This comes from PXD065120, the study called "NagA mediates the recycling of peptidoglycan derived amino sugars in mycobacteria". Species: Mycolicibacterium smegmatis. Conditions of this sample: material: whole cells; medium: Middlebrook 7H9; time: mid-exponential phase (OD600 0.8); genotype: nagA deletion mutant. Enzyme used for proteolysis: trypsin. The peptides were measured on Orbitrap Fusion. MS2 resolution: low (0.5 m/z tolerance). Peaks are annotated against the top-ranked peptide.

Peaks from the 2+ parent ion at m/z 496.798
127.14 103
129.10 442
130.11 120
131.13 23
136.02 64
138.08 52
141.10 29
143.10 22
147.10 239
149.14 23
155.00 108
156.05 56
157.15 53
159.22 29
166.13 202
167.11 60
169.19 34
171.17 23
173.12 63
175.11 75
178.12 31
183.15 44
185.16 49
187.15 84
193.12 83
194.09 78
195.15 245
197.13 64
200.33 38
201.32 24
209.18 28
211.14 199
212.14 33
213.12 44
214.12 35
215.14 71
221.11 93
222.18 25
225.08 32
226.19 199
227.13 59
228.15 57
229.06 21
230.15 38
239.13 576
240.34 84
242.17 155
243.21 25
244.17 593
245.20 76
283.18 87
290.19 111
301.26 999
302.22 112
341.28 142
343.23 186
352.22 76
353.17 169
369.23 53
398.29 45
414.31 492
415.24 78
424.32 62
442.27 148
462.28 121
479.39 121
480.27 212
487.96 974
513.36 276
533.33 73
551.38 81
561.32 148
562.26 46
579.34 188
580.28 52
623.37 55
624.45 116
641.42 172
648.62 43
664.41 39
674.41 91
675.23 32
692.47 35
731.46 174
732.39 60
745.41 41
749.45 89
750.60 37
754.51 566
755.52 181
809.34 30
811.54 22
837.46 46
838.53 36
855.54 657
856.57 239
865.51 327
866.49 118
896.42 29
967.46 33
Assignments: 147.10 [y1]; 244.17 [y2]; 301.26 [y3]; 414.31 [y4]; 513.36 [y5]; 641.42 [y6]; 754.51 [y7]; 855.54 [y8]; 239.13 [b2]; 352.22 [b3]; 480.27 [b4]; 579.34 [b5]; 290.19 [b5++]; 692.47 [b6]; 749.45 [b7]; 129.10 [y1-H2O]; 226.19 [y2-H2O]; 283.18 [y3-H2O]; 623.37 [y6-H2O]; 837.46 [y8-H2O]; 221.11 [b2-H2O]; 462.28 [b4-H2O]; 561.32 [b5-H2O]; 674.41 [b6-H2O]; 731.46 [b7-H2O]; 211.14 [a2]; 551.38 [a5]; 664.41 [a6]; 487.96 [precursor-H2O++]; 415.24 [y4 isotope]; 580.28 [b5 isotope]; 675.23 [b6-H2O isotope]; 750.60 [b7 isotope]; 755.52 [y7 isotope]; 856.57 [y8 isotope]
Proposed sequence: HTLQVLGPK
Assignment confidence: high
Modified residues: none
Elemental formula: C45H77N13O12
Monoisotopic mass: 991.5815 Da
Bond coverage: 8 of 8
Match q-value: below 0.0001
Source protein: glycogen phosphorylase (MSMEG_4915, A0R1Y2)
Protein positions: 695-703
Species: Mycolicibacterium smegmatis